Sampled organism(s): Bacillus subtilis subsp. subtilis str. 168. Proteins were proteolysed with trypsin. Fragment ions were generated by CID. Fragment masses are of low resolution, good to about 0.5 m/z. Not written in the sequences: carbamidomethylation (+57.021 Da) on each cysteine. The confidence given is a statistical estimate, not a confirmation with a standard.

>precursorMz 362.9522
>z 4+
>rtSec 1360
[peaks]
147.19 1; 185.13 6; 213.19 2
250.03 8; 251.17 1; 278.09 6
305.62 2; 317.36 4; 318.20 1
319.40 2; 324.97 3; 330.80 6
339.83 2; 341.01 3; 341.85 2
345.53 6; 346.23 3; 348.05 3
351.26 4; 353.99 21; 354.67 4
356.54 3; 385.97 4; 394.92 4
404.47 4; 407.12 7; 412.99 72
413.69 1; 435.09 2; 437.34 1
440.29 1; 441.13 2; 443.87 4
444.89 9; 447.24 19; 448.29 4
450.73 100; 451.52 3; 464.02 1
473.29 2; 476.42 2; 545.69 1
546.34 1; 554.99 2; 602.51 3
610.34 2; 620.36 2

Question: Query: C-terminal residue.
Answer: Lysine, K.

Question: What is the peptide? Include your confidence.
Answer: VIREYQIERDK, 98%

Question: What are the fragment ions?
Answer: y10^3+ (450.73), y9^3+ (412.99), y10-H2O^3+ (444.89), y5^2+ (330.80), b3-H2O (351.26)

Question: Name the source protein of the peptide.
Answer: Repressor Rok (rok, O34857), residues 22 to 32.